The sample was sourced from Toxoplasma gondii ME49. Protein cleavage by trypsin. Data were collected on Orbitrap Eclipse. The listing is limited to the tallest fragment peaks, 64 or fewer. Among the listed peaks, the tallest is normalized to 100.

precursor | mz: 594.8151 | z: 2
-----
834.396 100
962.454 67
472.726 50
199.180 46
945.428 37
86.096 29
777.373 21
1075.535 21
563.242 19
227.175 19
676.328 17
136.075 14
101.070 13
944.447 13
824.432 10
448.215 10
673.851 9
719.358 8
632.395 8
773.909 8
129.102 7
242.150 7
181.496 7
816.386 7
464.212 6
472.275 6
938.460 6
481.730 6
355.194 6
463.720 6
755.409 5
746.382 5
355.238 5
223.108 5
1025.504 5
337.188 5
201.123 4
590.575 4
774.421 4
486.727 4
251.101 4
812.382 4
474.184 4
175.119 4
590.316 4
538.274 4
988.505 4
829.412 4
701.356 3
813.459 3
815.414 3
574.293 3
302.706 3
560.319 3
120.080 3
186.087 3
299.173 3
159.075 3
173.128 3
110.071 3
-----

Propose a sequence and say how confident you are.
ILQGTIDRGTD
Estimated probability: 99%
Alternative assignments: none found

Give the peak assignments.
448.215  y4
563.242  y5
676.328  y6
777.373  y7
834.396  y8
962.454  y9
481.730  y9++
1075.535  y10
538.274  y10++
227.175  b2
355.238  b3
816.386  y8-H2O
944.447  y9-H2O
945.428  y9-NH3
472.726  y9-H2O++
199.180  a2
159.075  int. GT
186.087  int. QG
242.150  int. LQ
299.173  int. LQG
86.096  imm L/I
101.070  imm Q

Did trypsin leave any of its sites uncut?
1: after R8.

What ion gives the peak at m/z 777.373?
m/z 777.373: y7, the last 7 residues (TIDRGTD), charge 1+.

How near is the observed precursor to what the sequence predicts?
We calculate m/z 594.8146, so the error is +0.9 ppm.